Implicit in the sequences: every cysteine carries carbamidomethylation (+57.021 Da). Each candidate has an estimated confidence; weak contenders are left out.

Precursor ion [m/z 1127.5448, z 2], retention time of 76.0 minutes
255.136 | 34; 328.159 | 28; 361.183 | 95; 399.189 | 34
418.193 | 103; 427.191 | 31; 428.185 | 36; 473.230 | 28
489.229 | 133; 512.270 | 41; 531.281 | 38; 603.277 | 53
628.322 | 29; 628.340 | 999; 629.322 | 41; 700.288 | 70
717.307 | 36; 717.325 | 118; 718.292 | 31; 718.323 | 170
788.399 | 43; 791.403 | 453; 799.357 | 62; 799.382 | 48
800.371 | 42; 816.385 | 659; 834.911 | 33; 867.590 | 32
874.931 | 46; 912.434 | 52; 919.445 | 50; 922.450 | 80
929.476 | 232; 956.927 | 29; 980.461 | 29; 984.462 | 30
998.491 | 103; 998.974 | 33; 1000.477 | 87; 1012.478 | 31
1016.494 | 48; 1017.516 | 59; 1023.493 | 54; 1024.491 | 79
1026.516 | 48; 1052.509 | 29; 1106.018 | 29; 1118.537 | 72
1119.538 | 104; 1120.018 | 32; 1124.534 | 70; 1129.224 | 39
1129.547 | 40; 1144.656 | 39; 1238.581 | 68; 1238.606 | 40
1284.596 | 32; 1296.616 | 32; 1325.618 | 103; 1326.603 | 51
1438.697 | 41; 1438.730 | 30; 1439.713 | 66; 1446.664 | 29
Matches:
1. (+26.02)-DLYANNVLSGGTTMYPGIADR (prob. 85%)
2. other (prob. 15%)
Precursor error: +0.6 ppm
Share of listed intensity explained: 71%
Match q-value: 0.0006
Observed mass: 2253.075 Da
Identified fragments:
361.18	y(3) +ADR
531.28	y(5) +GI
628.34	y(6) +P
791.40	y(7) +Y
922.45	y(8) +M
1023.49	y(9) +T
1124.53	y(10) +T
1238.58	y(12) +GG
1325.62	y(13) +S
1438.70	y(14) +L
1000.48	y(19)²⁺
255.14	b(2) +(+26.02)-DL
418.19	b(3) +Y
489.23	b(4) +A
603.28	b(5) +N
717.33	b(6) +N
816.39	b(7) +V
929.48	b(8) +L
1016.49	b(9) +S
874.93	y(17)-NH3²⁺
700.29	b(6)-NH3
799.36	b(7)-NH3
912.43	b(8)-NH3
998.49	b(9)-H2O
1446.66	b(14)-NH3
1118.54	parent-H2O²⁺
328.16	int NNV

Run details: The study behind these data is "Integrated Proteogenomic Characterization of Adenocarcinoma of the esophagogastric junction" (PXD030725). The origin of the sample is Homo sapiens. Conditions of this sample: material: esophagogastric junction tissue. Proteolytic enzyme: trypsin. Data were collected on autoflex.